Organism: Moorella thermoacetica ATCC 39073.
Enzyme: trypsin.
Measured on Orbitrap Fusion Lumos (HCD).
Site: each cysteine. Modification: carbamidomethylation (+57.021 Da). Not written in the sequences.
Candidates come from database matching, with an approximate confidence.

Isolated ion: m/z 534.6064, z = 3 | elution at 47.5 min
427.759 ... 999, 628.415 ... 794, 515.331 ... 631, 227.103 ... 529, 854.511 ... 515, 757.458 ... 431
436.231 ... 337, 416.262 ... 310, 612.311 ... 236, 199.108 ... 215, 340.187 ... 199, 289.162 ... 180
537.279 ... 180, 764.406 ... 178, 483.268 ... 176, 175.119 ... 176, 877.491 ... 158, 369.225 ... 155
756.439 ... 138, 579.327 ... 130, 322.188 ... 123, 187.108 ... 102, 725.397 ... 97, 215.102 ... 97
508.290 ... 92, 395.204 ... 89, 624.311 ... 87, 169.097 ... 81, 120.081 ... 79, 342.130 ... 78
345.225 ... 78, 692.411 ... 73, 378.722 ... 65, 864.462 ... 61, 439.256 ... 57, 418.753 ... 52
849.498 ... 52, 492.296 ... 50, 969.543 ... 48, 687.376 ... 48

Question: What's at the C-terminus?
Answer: The residue is arginine (R).

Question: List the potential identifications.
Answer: GTVHIALGDNSTFGGR
Confidence in the match: almost certain, 99%

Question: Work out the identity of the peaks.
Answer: [(175.119, "y1"), (289.162, "y3"), (436.231, "y4"), (537.279, "y5"), (624.311, "y6"), (395.204, "b4"), (508.290, "b5"), (579.327, "b6"), (692.411, "b7"), (864.462, "b9"), (120.081, "imm F")]
Probable second peptide in the scan: VDPEIVAAVR, 2+, precursor 534.81. Ions: b2 215.102, y3 345.225, y4 416.262, y5 515.331, y6 628.415, y7 757.458, y8 854.511, y9 969.543